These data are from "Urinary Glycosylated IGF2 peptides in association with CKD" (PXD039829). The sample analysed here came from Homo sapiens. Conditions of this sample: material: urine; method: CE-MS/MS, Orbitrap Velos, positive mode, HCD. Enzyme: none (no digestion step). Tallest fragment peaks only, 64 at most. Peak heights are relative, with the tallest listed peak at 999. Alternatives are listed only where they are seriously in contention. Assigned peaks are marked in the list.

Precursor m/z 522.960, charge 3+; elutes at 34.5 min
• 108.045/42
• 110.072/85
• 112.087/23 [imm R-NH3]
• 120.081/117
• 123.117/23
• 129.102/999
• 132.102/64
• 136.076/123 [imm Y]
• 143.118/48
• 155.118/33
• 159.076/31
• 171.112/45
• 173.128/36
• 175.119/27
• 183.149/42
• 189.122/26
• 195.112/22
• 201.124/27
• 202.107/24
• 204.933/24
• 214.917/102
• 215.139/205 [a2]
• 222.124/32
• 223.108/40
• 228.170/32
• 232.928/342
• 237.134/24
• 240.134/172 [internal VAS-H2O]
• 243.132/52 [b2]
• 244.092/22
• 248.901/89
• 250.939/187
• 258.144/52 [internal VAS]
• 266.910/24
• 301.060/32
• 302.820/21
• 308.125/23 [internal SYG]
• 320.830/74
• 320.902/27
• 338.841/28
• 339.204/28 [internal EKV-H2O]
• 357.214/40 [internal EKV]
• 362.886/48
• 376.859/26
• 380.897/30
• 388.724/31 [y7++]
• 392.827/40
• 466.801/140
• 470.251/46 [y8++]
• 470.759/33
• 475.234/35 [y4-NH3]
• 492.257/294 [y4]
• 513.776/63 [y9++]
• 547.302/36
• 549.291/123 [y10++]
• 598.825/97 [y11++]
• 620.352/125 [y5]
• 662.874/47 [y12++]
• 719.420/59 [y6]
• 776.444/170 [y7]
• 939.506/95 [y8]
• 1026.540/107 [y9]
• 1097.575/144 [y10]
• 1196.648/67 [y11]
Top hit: IEKVASYGVKPRYG (confidence 0.99)
Mods: none
Molecular formula: C72H115N19O20
Explained intensity: 41%
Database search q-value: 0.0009
Protein's organism: Homo sapiens